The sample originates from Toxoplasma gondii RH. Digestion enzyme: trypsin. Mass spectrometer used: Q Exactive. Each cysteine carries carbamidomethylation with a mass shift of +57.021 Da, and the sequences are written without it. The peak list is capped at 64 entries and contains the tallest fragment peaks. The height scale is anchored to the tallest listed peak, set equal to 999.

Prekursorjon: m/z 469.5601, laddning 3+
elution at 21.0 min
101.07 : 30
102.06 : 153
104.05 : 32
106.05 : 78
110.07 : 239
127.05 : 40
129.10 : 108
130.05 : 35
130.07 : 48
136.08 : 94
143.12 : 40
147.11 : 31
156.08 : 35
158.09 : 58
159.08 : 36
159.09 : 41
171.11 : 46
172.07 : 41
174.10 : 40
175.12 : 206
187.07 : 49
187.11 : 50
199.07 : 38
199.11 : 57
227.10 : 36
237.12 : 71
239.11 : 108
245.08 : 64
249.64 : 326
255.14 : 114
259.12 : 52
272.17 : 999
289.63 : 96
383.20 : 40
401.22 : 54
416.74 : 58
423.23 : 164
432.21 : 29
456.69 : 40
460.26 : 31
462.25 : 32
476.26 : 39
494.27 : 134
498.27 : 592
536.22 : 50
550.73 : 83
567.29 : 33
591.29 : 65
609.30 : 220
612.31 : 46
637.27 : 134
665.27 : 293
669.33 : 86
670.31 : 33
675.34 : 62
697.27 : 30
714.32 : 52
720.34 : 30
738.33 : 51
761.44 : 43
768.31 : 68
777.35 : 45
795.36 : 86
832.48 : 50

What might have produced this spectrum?
HTLAADEGNPEPR
Conf.: 99%

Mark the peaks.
{"immonium E": 102.06, "immonium H": 110.07, "y1-NH3+": 158.09, "int AD-CO": 159.08, "int GN": 172.07, "y1+": 175.12, "int AD": 187.07, "int PE-CO": 199.11, "int PE": 227.10, "b2+": 239.11, "int DE": 245.08, "y4++": 249.64, "y2-NH3+": 255.14, "y2+": 272.17, "y3-H2O+": 383.20, "y3+": 401.22, "b4+": 423.23, "b5-H2O+": 476.26, "b5+": 494.27, "y4+": 498.27, "b6-H2O+": 591.29, "b6+": 609.30, "y5+": 612.31, "y6+": 669.33, "b7-H2O+": 720.34, "b8-H2O+": 777.35, "b8+": 795.36}

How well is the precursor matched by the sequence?
The expected m/z is 469.5601, making the error -0.1 ppm.

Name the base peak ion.
For m/z 272.17, the assignment is y2+: the last 2 residues (PR), charge 1+.

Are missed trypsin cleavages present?
None present.

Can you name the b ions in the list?
b2, b4, b5, b6 and b8.